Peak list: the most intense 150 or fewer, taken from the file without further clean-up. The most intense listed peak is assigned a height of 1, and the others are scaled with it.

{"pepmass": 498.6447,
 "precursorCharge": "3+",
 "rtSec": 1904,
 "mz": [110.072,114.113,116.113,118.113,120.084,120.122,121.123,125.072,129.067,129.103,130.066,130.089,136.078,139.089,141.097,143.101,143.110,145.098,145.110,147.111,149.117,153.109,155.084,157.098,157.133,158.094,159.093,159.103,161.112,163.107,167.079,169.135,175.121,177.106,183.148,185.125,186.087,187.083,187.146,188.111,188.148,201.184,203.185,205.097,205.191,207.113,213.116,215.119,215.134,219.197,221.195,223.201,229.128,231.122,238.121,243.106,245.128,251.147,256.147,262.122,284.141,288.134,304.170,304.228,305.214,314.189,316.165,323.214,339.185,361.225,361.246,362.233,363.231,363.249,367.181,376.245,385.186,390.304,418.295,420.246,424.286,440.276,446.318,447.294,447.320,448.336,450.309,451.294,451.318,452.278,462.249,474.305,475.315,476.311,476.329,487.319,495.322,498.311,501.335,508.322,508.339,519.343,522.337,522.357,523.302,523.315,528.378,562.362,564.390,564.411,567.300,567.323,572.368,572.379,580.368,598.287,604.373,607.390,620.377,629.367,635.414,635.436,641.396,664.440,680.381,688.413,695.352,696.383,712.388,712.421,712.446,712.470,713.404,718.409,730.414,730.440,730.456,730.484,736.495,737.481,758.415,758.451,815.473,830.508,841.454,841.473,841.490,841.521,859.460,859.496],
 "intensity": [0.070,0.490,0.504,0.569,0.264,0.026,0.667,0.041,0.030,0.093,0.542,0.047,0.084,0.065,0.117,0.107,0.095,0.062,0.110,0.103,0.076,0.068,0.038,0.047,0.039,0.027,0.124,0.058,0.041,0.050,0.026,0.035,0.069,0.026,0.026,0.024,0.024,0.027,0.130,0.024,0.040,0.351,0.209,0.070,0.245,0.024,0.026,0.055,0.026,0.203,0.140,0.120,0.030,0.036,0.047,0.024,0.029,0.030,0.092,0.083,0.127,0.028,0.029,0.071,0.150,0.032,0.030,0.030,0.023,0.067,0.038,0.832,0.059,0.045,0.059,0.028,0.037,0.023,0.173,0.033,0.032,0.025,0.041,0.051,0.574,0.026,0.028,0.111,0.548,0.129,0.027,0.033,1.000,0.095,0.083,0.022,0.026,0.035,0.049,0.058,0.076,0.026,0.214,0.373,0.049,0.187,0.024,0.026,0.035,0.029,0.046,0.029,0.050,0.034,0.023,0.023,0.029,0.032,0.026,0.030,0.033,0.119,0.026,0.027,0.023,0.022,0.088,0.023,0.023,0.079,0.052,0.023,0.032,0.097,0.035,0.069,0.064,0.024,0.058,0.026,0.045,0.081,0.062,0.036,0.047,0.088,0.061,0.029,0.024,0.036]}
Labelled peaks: y1 (451.318); y2 (522.357); y3 (635.436); y4 (736.495); b1 (362.233); b2 (475.315); b3 (572.368); b4 (758.451); b5 (859.496); b5-H2O (841.490); a2 (447.320); a4 (730.456); internal PWT (385.186); imm. W (159.093); tag ion (305.214); reporter (114.113); reporter (116.113); reporter (118.113); reporter (120.122); reporter (121.123)
Suggested sequence: [iTRAQ8plex]-GLPWTLAK[iTRAQ8plex] (prob. 99%)
Modifications: an iTRAQ 8-plex tag on the N-terminus and an iTRAQ 8-plex tag on K8
Calculated mass: 1492.9227 Da
Mass error: -7.0 ppm
Bond coverage: 7 of 7
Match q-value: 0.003
Stretches of unproven order: none

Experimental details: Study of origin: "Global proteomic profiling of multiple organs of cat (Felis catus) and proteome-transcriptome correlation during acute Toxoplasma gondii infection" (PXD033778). This one is from Felis catus. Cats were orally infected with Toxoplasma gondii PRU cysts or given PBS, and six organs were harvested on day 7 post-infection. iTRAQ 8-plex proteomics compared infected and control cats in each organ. The sample: time: 7 days post-infection. Protein cleavage by trypsin. Mass spectrometer: TripleTOF 5600.